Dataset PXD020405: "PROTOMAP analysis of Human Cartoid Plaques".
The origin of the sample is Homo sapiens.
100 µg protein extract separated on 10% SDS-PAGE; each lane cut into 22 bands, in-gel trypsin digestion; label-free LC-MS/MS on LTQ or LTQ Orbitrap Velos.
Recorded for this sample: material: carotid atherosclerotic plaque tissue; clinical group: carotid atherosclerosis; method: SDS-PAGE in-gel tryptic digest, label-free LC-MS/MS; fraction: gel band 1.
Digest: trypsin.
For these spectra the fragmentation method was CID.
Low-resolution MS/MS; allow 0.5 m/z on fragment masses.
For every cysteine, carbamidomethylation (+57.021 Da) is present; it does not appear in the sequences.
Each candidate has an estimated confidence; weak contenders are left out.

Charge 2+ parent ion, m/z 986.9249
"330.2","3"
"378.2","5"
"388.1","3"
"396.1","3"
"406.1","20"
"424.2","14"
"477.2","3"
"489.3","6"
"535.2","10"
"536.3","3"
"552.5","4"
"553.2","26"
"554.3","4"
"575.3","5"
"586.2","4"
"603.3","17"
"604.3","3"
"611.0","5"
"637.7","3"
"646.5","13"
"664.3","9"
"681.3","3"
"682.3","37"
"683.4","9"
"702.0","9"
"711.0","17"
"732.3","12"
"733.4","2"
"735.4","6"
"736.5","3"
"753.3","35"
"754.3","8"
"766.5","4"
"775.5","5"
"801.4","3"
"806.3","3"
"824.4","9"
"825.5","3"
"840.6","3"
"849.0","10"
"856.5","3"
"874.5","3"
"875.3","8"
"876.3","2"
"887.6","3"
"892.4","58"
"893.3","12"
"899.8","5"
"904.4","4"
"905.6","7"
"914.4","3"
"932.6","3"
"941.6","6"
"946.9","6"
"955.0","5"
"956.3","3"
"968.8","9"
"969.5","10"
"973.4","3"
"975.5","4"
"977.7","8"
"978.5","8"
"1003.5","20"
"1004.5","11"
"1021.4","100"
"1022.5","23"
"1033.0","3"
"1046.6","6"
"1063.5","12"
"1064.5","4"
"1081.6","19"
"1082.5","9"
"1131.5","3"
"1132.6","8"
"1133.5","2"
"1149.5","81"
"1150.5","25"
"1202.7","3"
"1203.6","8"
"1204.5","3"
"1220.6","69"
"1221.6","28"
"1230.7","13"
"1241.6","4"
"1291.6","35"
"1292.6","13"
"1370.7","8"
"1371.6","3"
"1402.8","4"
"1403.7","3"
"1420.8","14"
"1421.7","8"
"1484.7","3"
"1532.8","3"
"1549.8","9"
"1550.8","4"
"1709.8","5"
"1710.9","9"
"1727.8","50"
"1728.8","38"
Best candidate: (fo)-FTFEEAAKECENQDAR
Est. probability: 90%
Theoretical neutral mass: 1971.8269 Da; Precursor mass error: +4.2 ppm; Intensity explained: 87%; Bonds covered: 12 of 15; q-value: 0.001; Protein match: Versican core protein (VCAN, P13611); Neutral mass: 1971.835 Da
Fragment matches:
396.1 a3
406.1 b3-H2O
424.2 b3
489.3 y4
535.2 b4-H2O
536.3 b4-H2O isotope
553.2 b4
554.3 b4 isotope
575.3 y9^2+
586.2 y5-NH3
603.3 y5
604.3 y5 isotope
611.0 y10^2+
646.5 y11^2+
664.3 b5-H2O
682.3 b5
683.4 b5 isotope
702.0 y12-H2O^2+
711.0 y12^2+
732.3 y6
733.4 y6 isotope
735.4 b6-H2O
736.5 b6-H2O isotope
753.3 b6
754.3 b6 isotope
775.5 y13^2+
806.3 b7-H2O
824.4 b7
825.5 b7 isotope
849.0 y14^2+
874.5 y7-H2O
875.3 y7-NH3
876.3 y7-NH3 isotope
892.4 y7
893.3 y7 isotope
977.7 prec-H2O^2+
1003.5 y8-H2O
1004.5 y8-H2O isotope
1021.4 y8
1022.5 y8 isotope
1063.5 b9-H2O
1081.6 b9
1082.5 b9 isotope
1131.5 y9-H2O
1132.6 y9-NH3
1133.5 y9-NH3 isotope
1149.5 y9
1150.5 y9 isotope
1202.7 y10-H2O
1203.6 y10-NH3
1204.5 y10-NH3 isotope
1220.6 y10
1221.6 y10 isotope
1241.6 b10
1291.6 y11
1292.6 y11 isotope
1370.7 b11
1371.6 b11 isotope
1402.8 y12-H2O
1420.8 y12
1421.7 y12 isotope
1484.7 b12
1549.8 y13
1550.8 y13 isotope
1709.8 b14-H2O
1727.8 b14
1728.8 b14 isotope